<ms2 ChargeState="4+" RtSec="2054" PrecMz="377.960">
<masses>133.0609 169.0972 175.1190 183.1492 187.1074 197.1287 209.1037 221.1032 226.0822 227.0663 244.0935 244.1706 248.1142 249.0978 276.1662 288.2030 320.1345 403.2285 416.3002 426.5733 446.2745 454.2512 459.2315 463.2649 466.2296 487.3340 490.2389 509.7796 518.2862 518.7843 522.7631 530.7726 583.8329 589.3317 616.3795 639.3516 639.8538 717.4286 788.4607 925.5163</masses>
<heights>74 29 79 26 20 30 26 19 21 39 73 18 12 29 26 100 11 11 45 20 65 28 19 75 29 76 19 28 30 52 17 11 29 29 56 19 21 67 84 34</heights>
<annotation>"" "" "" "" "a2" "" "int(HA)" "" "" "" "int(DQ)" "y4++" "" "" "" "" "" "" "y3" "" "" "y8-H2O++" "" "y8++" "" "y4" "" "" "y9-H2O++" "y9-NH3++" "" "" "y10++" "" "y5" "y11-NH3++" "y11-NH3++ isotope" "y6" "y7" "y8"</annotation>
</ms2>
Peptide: VDQLQHATEALRK
Confidence: 99%
PTMs: none; Share of listed intensity explained: 50%; Backbone bonds with an ion: 7 of 12; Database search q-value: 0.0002; From protein: Mycoketide-CoA synthase (pks12, I6XD69); Residues: 2-14; Organism: Mycobacterium tuberculosis; Neutral mass: 1507.811 Da

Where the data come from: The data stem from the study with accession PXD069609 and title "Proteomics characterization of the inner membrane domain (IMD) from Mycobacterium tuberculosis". The sample was sourced from Mycobacterium tuberculosis TBR27. Conditions of this sample: material: inner membrane domain fraction; medium: Middlebrook 7H9 with OADC. Digestion of the proteins employed trypsin. The instrument in this experiment was Q Exactive.